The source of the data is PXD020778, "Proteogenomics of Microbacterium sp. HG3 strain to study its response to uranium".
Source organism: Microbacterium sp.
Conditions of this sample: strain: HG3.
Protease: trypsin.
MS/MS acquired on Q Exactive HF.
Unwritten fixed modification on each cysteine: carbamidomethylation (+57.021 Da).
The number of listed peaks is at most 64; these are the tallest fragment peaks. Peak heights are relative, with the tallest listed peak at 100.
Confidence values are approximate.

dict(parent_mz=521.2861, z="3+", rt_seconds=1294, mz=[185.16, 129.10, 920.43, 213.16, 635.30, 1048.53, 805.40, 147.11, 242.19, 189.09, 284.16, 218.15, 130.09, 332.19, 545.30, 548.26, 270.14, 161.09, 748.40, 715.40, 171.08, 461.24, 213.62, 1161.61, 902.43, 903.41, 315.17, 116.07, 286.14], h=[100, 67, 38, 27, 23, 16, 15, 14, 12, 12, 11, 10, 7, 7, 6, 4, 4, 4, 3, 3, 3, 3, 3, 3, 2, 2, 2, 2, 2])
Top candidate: IVSTLKDGISSENAK - 50%; else IVSTIKDGISSENAK - 50%
Leucine and isoleucine cannot be told apart here.
Precursor neutral mass: 1560.836 Da
Marked peaks for the leading candidate:
y1-18 129.10
y1-17 130.09
y1 147.11
internal-ST-28 161.09
internal-ST-18 171.08
a2 185.16
internal-ST 189.09
b2 213.16
y2 218.15
internal-LK 242.19
internal-DGI 286.14
y3-17 315.17
y3 332.19
y4 461.24
y5 548.26
y6 635.30
y8 805.40
y9-18 902.43
y9-17 903.41
y9 920.43
y10 1048.53
y11 1161.61